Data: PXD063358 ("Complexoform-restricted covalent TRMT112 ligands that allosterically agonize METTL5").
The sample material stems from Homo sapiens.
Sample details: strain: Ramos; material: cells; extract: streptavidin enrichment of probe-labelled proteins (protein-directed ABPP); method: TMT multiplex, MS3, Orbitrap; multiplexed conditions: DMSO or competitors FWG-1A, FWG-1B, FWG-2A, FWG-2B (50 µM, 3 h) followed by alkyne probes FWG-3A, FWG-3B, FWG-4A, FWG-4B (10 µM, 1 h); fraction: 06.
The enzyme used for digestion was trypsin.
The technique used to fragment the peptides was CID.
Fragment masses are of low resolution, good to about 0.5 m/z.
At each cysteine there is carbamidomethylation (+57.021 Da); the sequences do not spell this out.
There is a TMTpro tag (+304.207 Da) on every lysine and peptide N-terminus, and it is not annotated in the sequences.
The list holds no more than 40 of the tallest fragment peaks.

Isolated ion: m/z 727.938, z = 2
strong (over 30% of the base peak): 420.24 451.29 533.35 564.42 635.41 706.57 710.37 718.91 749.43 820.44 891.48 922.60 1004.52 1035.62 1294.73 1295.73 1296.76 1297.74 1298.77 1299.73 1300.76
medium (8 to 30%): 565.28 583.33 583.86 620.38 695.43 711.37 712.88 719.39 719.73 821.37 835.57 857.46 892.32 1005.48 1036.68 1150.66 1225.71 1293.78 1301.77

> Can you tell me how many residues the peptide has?
8 residues.

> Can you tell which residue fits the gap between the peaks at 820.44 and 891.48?
Gap 71.04: alanine (A), residue mass 71.04.

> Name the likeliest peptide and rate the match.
{"DISEAALK": "99%"}

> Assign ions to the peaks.
420.24 b1; 451.29 y1; 533.35 b2; 564.42 y2; 565.28 y2 isotope; 620.38 b3; 635.41 y3; 706.57 y4; 718.91 parent-H2O++; 749.43 b4; 820.44 b5; 821.37 b5 isotope; 835.57 y5; 891.48 b6; 892.32 b6 isotope; 922.60 y6; 1004.52 b7; 1005.48 b7 isotope; 1035.62 y7; 1036.68 y7 isotope

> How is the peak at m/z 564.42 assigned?
The ion at m/z 564.42 is y2, corresponding to the last 2 residues (LK), charge 1+.

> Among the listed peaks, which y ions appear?
y1, y2, y3, y4, y5, y6 and y7.

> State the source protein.
Small ribosomal subunit protein mS39 (PTCD3, Q96EY7), residues 151 to 158.